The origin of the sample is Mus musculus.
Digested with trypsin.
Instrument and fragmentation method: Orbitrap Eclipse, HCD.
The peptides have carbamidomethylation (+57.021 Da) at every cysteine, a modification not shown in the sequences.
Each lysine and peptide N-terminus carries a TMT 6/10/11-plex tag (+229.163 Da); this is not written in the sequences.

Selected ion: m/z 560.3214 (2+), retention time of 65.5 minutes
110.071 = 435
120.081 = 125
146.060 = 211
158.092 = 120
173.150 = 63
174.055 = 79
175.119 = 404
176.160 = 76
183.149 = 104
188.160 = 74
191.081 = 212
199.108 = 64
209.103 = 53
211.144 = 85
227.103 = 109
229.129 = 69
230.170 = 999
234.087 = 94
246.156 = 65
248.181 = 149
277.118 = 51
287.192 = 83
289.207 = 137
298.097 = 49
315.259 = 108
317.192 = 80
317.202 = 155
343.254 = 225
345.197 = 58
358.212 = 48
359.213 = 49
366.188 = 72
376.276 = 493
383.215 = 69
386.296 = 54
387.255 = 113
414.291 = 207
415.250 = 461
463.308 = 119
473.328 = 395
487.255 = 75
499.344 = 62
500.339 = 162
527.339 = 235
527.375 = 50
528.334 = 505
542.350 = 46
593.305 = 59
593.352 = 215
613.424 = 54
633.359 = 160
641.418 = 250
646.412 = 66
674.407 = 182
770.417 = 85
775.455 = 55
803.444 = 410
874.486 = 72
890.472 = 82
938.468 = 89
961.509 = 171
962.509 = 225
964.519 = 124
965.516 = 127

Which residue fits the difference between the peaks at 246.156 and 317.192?
The residue mass of alanine (A) is 71.037, which matches the gap of 71.036.

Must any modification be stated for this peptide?
No, nothing to report.

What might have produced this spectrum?
SPLFEAAR
Confidence: 99%

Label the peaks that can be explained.
230.170 (tag ion); 803.444 (b5); 175.119 (y1); 527.339 (b3); 674.407 (b4); 317.202 (b1); 289.207 (a1); 120.081 (imm F); 158.092 (y1-NH3); 317.192 (y3); 487.255 (int. PLFE); 874.486 (b6); 229.129 (y2-NH3); 646.412 (a4); 246.156 (y2); 499.344 (a3); 593.305 (y5); 775.455 (a5); 358.212 (int. PLF)
Likely interfering peptide: GQLLVSEEPLHAR, 3+, precursor 559.99. Ions: 383.215 (y3); 415.250 (b2); 528.334 (b3); 593.352 (y5); 641.418 (b4); 938.468 (y8)